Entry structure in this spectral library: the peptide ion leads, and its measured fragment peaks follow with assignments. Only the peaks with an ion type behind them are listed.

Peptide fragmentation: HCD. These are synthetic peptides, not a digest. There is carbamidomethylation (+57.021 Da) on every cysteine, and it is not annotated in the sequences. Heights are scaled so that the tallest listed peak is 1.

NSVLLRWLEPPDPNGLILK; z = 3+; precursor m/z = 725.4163
1192.6530 <0.036> [y11]
1111.6251 <0.488> [b9]
1094.6067 <0.032> [b9-17]
1063.6123 <0.198> [y10]
987.0886 <0.076> [y17^2]
982.5836 <0.052> [b8]
966.5618 <0.110> [y9]
937.5504 <0.184> [y16^2]
929.0428 <0.015> [y16-17^2]
881.5043 <0.075> [y15^2 isotope]
881.0034 <0.060> [y15^2]
872.4997 <0.018> [y15-17^2]
869.4991 <0.038> [b7]
824.4636 <0.041> [y14^2]
754.4880 <0.061> [y7]
719.4033 <0.060> [prec-18^3]
683.4167 <0.019> [b6]
604.8457 <0.055> [b10^2]
595.8391 <0.010> [b10-18^2]
587.8201 <0.010> [y11-18^2]
556.3151 <0.093> [b9^2]
547.8090 <0.031> [b9-17^2]
547.3118 <0.013> [b9-18^2]
532.3109 <1.000> [y10^2]
491.7952 <0.025> [b8^2]
483.7872 <0.017> [y9^2]
435.2498 <0.011> [b7^2]
414.2348 <0.029> [b4]
377.7432 <0.012> [y7^2]
310.1419 <0.014> [internal PPD]
301.1504 <0.077> [b3]
283.1407 <0.032> [b3-18]
213.0856 <0.011> [internal PD]
202.0819 <0.042> [b2]
174.0878 <0.019> [a2]
147.1126 <0.011> [y1]
129.1018 <0.022> [y1-18]
P(correct): 99%

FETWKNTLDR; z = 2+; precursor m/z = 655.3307
1162.5740 <0.055> [y9]
1144.5839 <0.041> [y9-18]
1033.5432 <0.440> [y8]
1016.5214 <0.052> [y8-17]
932.4943 <0.411> [y7]
915.4656 <0.035> [y7-17]
746.4164 <0.903> [y6]
729.3915 <0.096> [y6-17]
728.4103 <0.047> [y6-18]
646.8235 <0.037> [prec-17^2]
646.3312 <0.080> [prec-18^2]
618.3201 <1.000> [y5]
601.2932 <0.194> [y5-17]
600.3090 <0.064> [y5-18]
581.7977 <0.045> [y9^2]
572.7840 <0.105> [y9-18^2]
546.2382 <0.058> [b4-18]
530.2720 <0.037> [internal TWKN]
517.2731 <0.104> [y8^2]
508.7623 <0.034> [y8-17^2]
504.2777 <0.286> [y4]
466.7499 <0.056> [y7^2]
403.2286 <0.111> [y3]
378.1653 <0.213> [b3]
373.7091 <0.141> [y6^2]
365.1996 <0.036> [y6-17^2]
360.1544 <0.165> [b3-18]
329.1805 <0.034> [internal NTL]
315.1828 <0.078> [internal WK]
290.1464 <0.095> [y2]
288.1339 <0.143> [internal TW]
277.1180 <0.753> [b2]
273.1194 <0.058> [y2-17]
270.1254 <0.043> [internal TW-18]
260.1390 <0.309> [internal TW-28]
249.1231 <0.751> [a2]
216.0978 <0.044> [internal NT]
215.1389 <0.098> [internal TL]
197.1281 <0.039> [internal TL-18]
187.1438 <0.030> [internal TL-28]
175.1189 <0.820> [y1]
159.0916 <0.603> [imm W]
158.0924 <0.078> [y1-17]
129.1134 <0.030> [imm R]
120.0808 <0.831> [imm F]
112.0867 <0.067> [imm R-17]
102.0548 <0.048> [imm E]
P(correct): 99%